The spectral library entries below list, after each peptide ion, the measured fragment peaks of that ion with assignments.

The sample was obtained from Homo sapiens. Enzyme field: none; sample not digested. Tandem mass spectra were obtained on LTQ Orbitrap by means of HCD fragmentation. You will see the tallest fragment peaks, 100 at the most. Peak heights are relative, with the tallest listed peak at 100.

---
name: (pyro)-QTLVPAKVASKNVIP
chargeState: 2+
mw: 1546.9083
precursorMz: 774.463
MZ: [116.070, 120.080, 129.102, 132.987, 136.075, 157.049, 169.097, 184.073, 185.164, 186.123, 190.050, 202.107, 212.032, 214.117, 215.989, 225.042, 229.154, 231.096, 239.093, 254.024, 261.709, 280.164, 290.824, 297.191, 298.173, 308.158, 326.169, 327.201, 378.247, 396.260, 397.242, 425.238, 425.763, 448.268, 461.136, 463.451, 467.295, 478.466, 490.814, 500.281, 504.811, 540.851, 542.327, 552.897, 554.332, 562.844, 590.578, 595.285, 601.847, 602.347, 610.850, 613.365, 625.839, 646.391, 646.883, 653.847, 660.383, 667.906, 682.422, 702.343, 702.929, 703.432, 709.434, 712.434, 716.930, 717.427, 720.819, 738.917, 760.405, 760.901, 767.849, 796.469, 815.405, 820.491, 867.541, 878.512, 891.526, 895.532, 909.552, 911.562, 969.512, 980.622, 991.589, 1008.616, 1106.663, 1123.679, 1159.594, 1215.565, 1217.646, 1220.705, 1223.621, 1230.657, 1250.893, 1252.312, 1319.766, 1367.094, 1432.843, 1464.105, 1493.739, 1500.630]
intensity: [12, 3, 8, 4, 4, 5, 3, 3, 3, 4, 11, 3, 3, 3, 3, 3, 8, 5, 5, 5, 3, 6, 3, 5, 4, 16, 31, 4, 3, 5, 27, 19, 3, 16, 3, 3, 8, 3, 7, 4, 33, 3, 5, 3, 7, 4, 3, 3, 3, 3, 10, 7, 3, 13, 3, 3, 7, 3, 7, 3, 20, 21, 3, 4, 3, 6, 3, 3, 4, 6, 3, 3, 3, 6, 5, 5, 4, 38, 4, 3, 4, 9, 9, 100, 4, 7, 3, 3, 3, 3, 3, 3, 3, 3, 8, 3, 3, 3, 3, 3]
annotation: ["y1", null, null, null, null, null, "int PA", null, null, "int NV-28", null, null, null, "int NV", null, null, "y2", null, null, null, null, null, null, "int PAK", "a3", "b3-18", "b3", "int NVI", null, "int VPAK", "a4", "b4", null, null, null, null, "int PAKVA", null, null, null, "y10-18^2", null, null, null, "int PAKVAS", null, null, null, "b12-18^2", "b12-18^2+i", "b12^2", null, null, null, null, null, "b13^2", null, null, null, null, null, null, null, "b14^2", null, null, null, null, null, null, null, null, "b8", null, null, "b9", null, null, null, null, null, null, "y10-18", "b11", "y11", null, null, null, "b12", null, null, null, null, "b13", null, "b14", null, null, null]
ID confidence: very high, 99%

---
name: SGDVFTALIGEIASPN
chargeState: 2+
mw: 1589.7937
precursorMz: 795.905
MZ: [120.080, 129.102, 133.060, 133.085, 143.106, 147.101, 157.096, 159.075, 185.091, 185.127, 187.070, 187.107, 190.050, 213.086, 230.112, 246.075, 249.122, 254.148, 260.086, 272.159, 286.175, 299.134, 300.117, 300.154, 302.149, 317.143, 320.159, 331.159, 345.140, 359.154, 370.171, 371.191, 388.181, 413.201, 413.236, 414.160, 427.215, 427.245, 430.192, 430.228, 433.241, 440.211, 458.223, 472.182, 478.227, 482.260, 483.258, 484.274, 501.264, 506.222, 513.229, 513.362, 527.250, 544.231, 553.296, 571.307, 575.287, 579.235, 585.320, 589.260, 593.158, 607.269, 626.310, 633.351, 635.365, 642.286, 660.295, 666.381, 669.318, 674.316, 678.308, 687.330, 722.238, 724.179, 724.249, 732.021, 732.382, 751.431, 755.369, 756.372, 760.219, 763.396, 764.398, 773.380, 791.390, 800.411, 830.397, 877.484, 886.466, 887.468, 904.478, 914.494, 943.473, 961.497, 977.456, 1090.534, 1203.605, 1268.442, 1347.339, 1508.566]
intensity: [2, 2, 6, 7, 2, 8, 3, 1, 4, 1, 2, 1, 11, 6, 100, 3, 2, 1, 11, 2, 2, 2, 1, 5, 2, 24, 2, 6, 2, 4, 3, 3, 2, 1, 2, 2, 2, 2, 2, 2, 2, 3, 5, 1, 2, 1, 1, 3, 1, 3, 3, 2, 1, 1, 2, 3, 1, 2, 1, 3, 2, 3, 2, 5, 3, 2, 9, 2, 2, 2, 5, 2, 3, 1, 5, 1, 2, 1, 1, 2, 6, 2, 2, 9, 11, 1, 2, 1, 2, 2, 5, 2, 2, 2, 1, 4, 2, 1, 1, 1]
annotation: ["Imm-F", null, "y1", null, null, null, "int SP-28", "int AS", "int SP", "int AL", "int GE", null, null, "y2-17", "y2", null, "int FT", "int IAS-18", "b3", "int IAS", "int TAL", "y3-18", "y3-17", "int IGE", "int FTA-18", "y3", "int FTA", "a4", null, "b4", "y4-18", "int GEIA", "y4", null, "int LIGE", null, null, null, null, null, "int FTAL", null, null, null, "a5", null, "y5-18", null, "y5", "b5", null, null, null, null, null, null, null, null, null, "b6-18", null, "b6", null, null, null, null, "b7-18", null, "y7-18", null, "b7", "y7", null, null, null, null, null, null, null, null, null, "a8", null, "b8-18", "b8", "y8", null, null, "b9-18", "b9-18+i", "b9", null, null, "b10", null, "b11", null, null, null, null]
ID confidence: very high, 99%

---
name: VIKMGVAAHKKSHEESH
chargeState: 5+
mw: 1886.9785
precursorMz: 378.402
MZ: [110.071, 115.086, 129.102, 136.075, 140.143, 156.076, 157.096, 167.117, 185.164, 189.069, 205.915, 209.102, 215.121, 219.965, 225.096, 226.154, 228.133, 237.232, 242.185, 243.107, 244.164, 255.889, 262.177, 265.960, 266.160, 266.957, 280.139, 282.289, 283.926, 283.972, 284.899, 287.952, 288.137, 288.191, 296.304, 301.896, 301.930, 302.910, 302.938, 309.676, 319.698, 319.907, 320.919, 322.876, 323.904, 353.903, 354.140, 359.230, 359.937, 360.911, 363.145, 369.720, 372.149, 373.239, 373.514, 396.896, 397.194, 408.234, 415.455, 415.706, 419.963, 420.872, 427.190, 436.227, 452.579, 453.894, 472.901, 483.182, 491.238, 501.192, 516.582, 524.279, 525.313, 550.764, 553.603, 559.279, 559.768, 564.323, 567.268, 595.287, 621.799, 626.359, 630.805, 638.250, 640.317, 653.321, 680.340, 680.838, 695.362, 699.843, 700.344, 707.274, 708.849, 725.283, 774.366, 826.402, 853.376, 963.460, 981.470, 1118.524]
intensity: [30, 2, 100, 3, 5, 30, 4, 3, 5, 8, 2, 5, 2, 15, 6, 2, 5, 2, 2, 13, 2, 2, 2, 3, 5, 4, 4, 2, 7, 2, 2, 7, 7, 2, 60, 7, 3, 8, 8, 2, 2, 8, 2, 2, 3, 3, 5, 2, 2, 2, 3, 2, 4, 13, 7, 15, 3, 5, 4, 3, 3, 7, 3, 4, 3, 3, 9, 5, 7, 5, 6, 2, 7, 2, 2, 4, 11, 2, 2, 6, 3, 4, 13, 4, 3, 2, 2, 4, 4, 3, 3, 2, 18, 10, 6, 3, 12, 2, 10, 2]
annotation: ["Imm-H", null, null, null, null, "y1", null, null, "a2", null, null, null, null, null, "y2-18", null, "int GVA", null, null, "y2", null, null, null, null, null, null, "int AAH", null, null, null, null, null, "int MGV", null, null, null, null, null, null, null, null, null, null, null, null, null, "y3-18", null, null, null, "y6^2", null, "y3", null, "y9^3", null, "y10^3", "int AAHK", null, null, null, "y11^3", "y7^2", null, null, "y12^3", "y13^3", "y4-18", "y8^2", "y4", "y14^3", null, null, "y9-18^2", null, "y15^3", "y9^2", null, null, "y10^2", "y11-18^2", null, "y11^2", "y5", null, null, "y12^2", null, null, "y13-18^2", "y13-18^2+i", "y6-18", "y13^2", "y6", "y14^2", null, "y7", "y8-18", "y8", "y9"]
ID confidence: very high, 99%

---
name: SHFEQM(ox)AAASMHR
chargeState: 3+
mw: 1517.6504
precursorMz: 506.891
MZ: [110.071, 116.070, 120.080, 129.102, 136.075, 147.075, 149.044, 151.041, 151.115, 167.055, 168.054, 169.051, 173.091, 173.127, 175.118, 203.101, 208.069, 209.138, 211.143, 215.138, 225.097, 226.154, 238.209, 239.093, 241.090, 244.164, 255.006, 264.991, 279.135, 283.001, 283.046, 285.043, 299.060, 301.057, 301.145, 303.053, 309.143, 315.135, 341.161, 341.663, 342.656, 346.971, 348.970, 361.025, 362.023, 363.024, 388.654, 400.984, 402.979, 417.031, 418.993, 419.031, 420.991, 448.331, 460.971, 465.306, 468.255, 471.791, 485.602, 485.888, 487.086, 488.855, 489.053, 491.052, 495.789, 496.471, 496.833, 497.303, 499.277, 501.207, 502.042, 518.234, 530.248, 532.247, 532.795, 534.549, 546.242, 548.988, 572.406, 594.335, 594.661, 601.284, 617.278, 624.318, 629.267, 648.787, 656.211, 662.321, 672.324, 679.862, 688.315, 743.355, 759.359, 760.302, 776.298, 811.425, 831.344, 847.333, 897.481, 1502.733]
intensity: [16, 11, 10, 77, 8, 7, 28, 11, 9, 41, 8, 27, 11, 9, 10, 30, 8, 8, 8, 8, 29, 12, 7, 10, 11, 9, 14, 28, 21, 38, 18, 9, 32, 100, 7, 52, 7, 11, 7, 8, 7, 10, 10, 14, 9, 11, 32, 8, 14, 33, 35, 75, 93, 7, 7, 7, 7, 9, 11, 13, 26, 8, 20, 23, 16, 8, 9, 7, 7, 9, 7, 7, 25, 8, 8, 7, 13, 8, 7, 7, 10, 50, 15, 15, 51, 8, 7, 7, 27, 7, 14, 16, 8, 10, 10, 9, 7, 11, 7, 7]
annotation: ["Imm-H", null, "Imm-F", null, null, null, null, null, null, null, null, null, null, null, "y1", null, null, null, null, null, "b2", null, null, null, null, null, null, null, null, null, null, null, null, null, "y5^2", null, null, "b5^2", null, null, null, null, null, null, null, null, "b6^2", null, null, null, null, null, null, null, null, null, null, null, null, null, null, null, null, null, null, null, null, null, null, "b4", null, null, "y4", null, null, null, null, null, null, null, null, "y5", null, null, "b5", null, null, null, "y6", null, null, "y7", null, null, "b6", null, null, "b7", null, null]
ID confidence: high, 95%

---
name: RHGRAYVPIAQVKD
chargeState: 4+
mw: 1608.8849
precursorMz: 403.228
MZ: [120.080, 129.102, 136.075, 157.012, 157.107, 167.055, 182.128, 183.076, 183.112, 183.148, 185.080, 200.102, 200.138, 202.106, 210.122, 225.042, 226.042, 228.169, 238.469, 239.093, 240.094, 245.112, 254.147, 254.867, 262.138, 271.491, 275.669, 280.822, 281.155, 289.665, 295.102, 296.102, 299.060, 299.169, 300.061, 313.112, 313.185, 314.113, 348.686, 357.199, 361.206, 362.683, 370.705, 371.197, 398.221, 404.940, 406.733, 420.731, 420.991, 439.842, 447.261, 455.259, 469.257, 471.255, 472.237, 489.264, 511.801, 525.265, 525.798, 547.319, 560.301, 561.819, 673.384, 724.360, 741.392, 752.404]
intensity: [1, 23, 2, 1, 1, 3, 2, 2, 2, 4, 1, 14, 2, 2, 2, 4, 3, 7, 2, 7, 7, 2, 2, 1, 14, 9, 2, 1, 1, 2, 4, 12, 2, 4, 4, 1, 1, 3, 1, 9, 9, 1, 3, 23, 2, 2, 73, 100, 49, 2, 1, 1, 8, 4, 6, 4, 17, 2, 11, 2, 16, 1, 1, 1, 2, 2]
annotation: [null, null, "Imm-Y", null, null, null, null, null, null, null, null, "int AQ", null, null, null, null, null, "int VK", null, null, null, "y2-17", "b4^2", null, "y2", null, null, "b7^3", "b5-17^2", "b5^2", null, null, null, "int AQV", null, null, "int IAQ", null, null, null, "y3", "b6-17^2", null, "b6^2", null, null, null, "b7^2", null, null, null, null, "b8^2", "y4-18", "y4-17", "y4", null, null, "b9^2", null, "y5", null, "y6", "b6-17", "b6", null]
ID confidence: very high, 99%